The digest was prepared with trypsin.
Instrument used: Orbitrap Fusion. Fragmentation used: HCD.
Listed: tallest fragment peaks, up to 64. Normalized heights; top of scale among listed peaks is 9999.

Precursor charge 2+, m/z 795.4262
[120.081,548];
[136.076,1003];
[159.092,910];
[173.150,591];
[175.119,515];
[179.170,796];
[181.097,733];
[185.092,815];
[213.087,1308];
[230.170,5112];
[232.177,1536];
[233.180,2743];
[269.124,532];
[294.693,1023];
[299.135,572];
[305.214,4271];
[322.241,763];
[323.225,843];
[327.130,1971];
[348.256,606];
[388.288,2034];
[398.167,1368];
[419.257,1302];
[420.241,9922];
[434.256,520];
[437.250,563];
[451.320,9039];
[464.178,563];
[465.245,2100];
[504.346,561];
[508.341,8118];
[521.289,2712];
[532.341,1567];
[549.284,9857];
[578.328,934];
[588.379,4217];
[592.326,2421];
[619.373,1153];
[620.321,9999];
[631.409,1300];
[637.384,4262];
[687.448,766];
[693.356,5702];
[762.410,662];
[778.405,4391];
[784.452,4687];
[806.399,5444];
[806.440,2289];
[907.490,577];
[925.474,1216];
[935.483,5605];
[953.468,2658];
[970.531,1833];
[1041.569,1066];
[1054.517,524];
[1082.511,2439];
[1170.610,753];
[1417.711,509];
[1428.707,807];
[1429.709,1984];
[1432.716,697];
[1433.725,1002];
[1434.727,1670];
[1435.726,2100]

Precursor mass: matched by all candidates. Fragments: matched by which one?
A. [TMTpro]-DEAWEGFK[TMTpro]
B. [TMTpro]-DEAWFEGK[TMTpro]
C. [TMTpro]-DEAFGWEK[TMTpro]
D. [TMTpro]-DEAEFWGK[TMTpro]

B = [TMTpro]-DEAWFEGK[TMTpro]. Looking at matched b and y ions, we get 10 for A, 14 for B, 8 for C and 10 for D.

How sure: confident
Fragment annotation:
451.320: y_1
508.341: y_2
637.384: y_3
784.452: y_4
970.531: y_5
1041.569: y_6
521.289: y_6(2+)
1170.610: y_7
420.241: b_1
549.284: b_2
620.321: b_3
806.399: b_4
953.468: b_5
1082.511: b_6
619.373: y_3-18
592.326: a_3
778.405: a_4
925.474: a_5
1054.517: a_6
120.081: F immonium
159.092: W immonium
305.214: cleaved tag